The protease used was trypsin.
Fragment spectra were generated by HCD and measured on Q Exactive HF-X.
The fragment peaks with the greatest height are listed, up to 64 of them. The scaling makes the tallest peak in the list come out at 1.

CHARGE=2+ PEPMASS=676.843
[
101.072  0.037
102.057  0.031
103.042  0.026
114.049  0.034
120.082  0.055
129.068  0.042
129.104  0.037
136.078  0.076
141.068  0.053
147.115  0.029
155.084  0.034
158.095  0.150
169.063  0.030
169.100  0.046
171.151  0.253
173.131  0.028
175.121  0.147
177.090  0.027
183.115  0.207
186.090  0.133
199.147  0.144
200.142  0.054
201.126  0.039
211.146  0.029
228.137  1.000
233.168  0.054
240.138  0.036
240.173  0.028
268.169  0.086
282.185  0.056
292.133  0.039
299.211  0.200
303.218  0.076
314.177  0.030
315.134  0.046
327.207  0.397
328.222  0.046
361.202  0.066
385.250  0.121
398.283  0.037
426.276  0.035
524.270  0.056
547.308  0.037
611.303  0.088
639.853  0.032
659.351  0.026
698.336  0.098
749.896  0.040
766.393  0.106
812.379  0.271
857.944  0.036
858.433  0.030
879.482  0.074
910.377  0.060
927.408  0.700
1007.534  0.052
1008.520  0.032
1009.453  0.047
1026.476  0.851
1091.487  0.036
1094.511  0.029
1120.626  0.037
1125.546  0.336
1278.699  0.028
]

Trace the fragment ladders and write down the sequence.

From precursor m/z 676.843 and charge 2+, the neutral mass comes to 1351.671 Da.

Start at 19.018 (water plus a proton) and follow the y series from the C-terminus:
y1 175.121: +156.103 = R
y2 361.202: +186.081 = W
y3 524.270: +163.068 = Y
y4 611.303: +87.033 = S
y5 698.336: +87.033 = S
y6 812.379: +114.043 = N
y7 927.408: +115.029 = D
y8 1026.476: +99.068 = V
y9 1125.546: +99.070 = V
MH+ - last y ion: 227.13 = a gap consistent with A + R, or L/I + N, or Q + V

b ladder, starting at 1.007 for a proton, read from the N-terminus:
b 129.068: +128.061 = a gap consistent with Q, or A + G
b 228.137: +99.069 = V
b 327.207: +99.070 = V
b 426.276: +99.069 = V

From these steps alone: <gap 128.061>VVVDNSSYWR.

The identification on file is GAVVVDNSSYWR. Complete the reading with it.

128.061 = GA (calculated 128.059)
The whole peptide comes to 1351.652 Da, against 1351.671 measured.

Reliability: 99%
Peak identities:
ion	m/z
b3	228.137
y8	1026.476
y7	927.408
b4	327.207
y9	1125.546
y6	812.379
int. VV-28	171.151
a4	299.211
y1-17	158.095
y1	175.121
int. VV	199.147
y5	698.336
y4	611.303
Y immonium	136.078
y2	361.202
y7-17	910.377
y3	524.270
a3	200.142
y8-17	1009.453
b2	129.068
a5	398.283
a2	101.072
b5	426.276
int. VVD	314.177
Likely co-fragmented peptide: NAETDGYSALQLGYQDKR (3+), giving b2 186.090, y2 303.218, b3 315.134, y6 766.393, y7 879.482, y8 1007.534, y9 1120.626, y11 1278.699